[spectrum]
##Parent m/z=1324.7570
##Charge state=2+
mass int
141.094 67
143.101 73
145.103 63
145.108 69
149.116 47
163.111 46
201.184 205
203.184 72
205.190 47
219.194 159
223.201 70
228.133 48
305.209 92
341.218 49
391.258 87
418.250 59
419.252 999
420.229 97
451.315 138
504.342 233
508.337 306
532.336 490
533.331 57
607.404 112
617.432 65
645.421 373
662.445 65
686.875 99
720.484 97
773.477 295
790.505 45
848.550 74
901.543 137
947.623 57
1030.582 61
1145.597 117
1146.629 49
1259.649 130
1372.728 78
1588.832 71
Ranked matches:
1. [iTRAQ8plex]-NILQQEDNLSEIVQLVGK[iTRAQ8plex] (confidence 99%)
Mods: an iTRAQ 8-plex tag on the N-terminus and an iTRAQ 8-plex tag on K18 | Monoisotopic mass: 2647.5006 Da | Error: -0.4 ppm | Bonds covered: 15 of 17 | Protein match: H(+)-transporting two-sector ATPase (PTTT1_LOCUS9686, A0A8J9X105) | Residues: 373-390 | Measured neutral mass: 2647.499 Da
Peaks accounted for:
- b1+, 419.252
- b2+, 532.336
- b3+, 645.421
- y2+, 508.337
- b4+, 773.477
- a2+, 504.342
- y1+, 451.315
- b5+, 901.543
- b8+, 1259.649
- b7+, 1145.597
- y3+, 607.404
- y4+, 720.484
- tag ion, 305.209
- a1+, 391.258
- b9+, 1372.728
- y5+, 848.550
- a3+, 617.432
- b6+, 1030.582
- y6+, 947.623
- int(IVQ), 341.218
- int(NL), 228.133

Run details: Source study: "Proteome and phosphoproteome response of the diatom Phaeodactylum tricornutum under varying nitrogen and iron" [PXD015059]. organism=Phaeodactylum tricornutum. The sample: material: cells. Digestion enzyme: trypsin. Measured on LTQ Orbitrap Velos.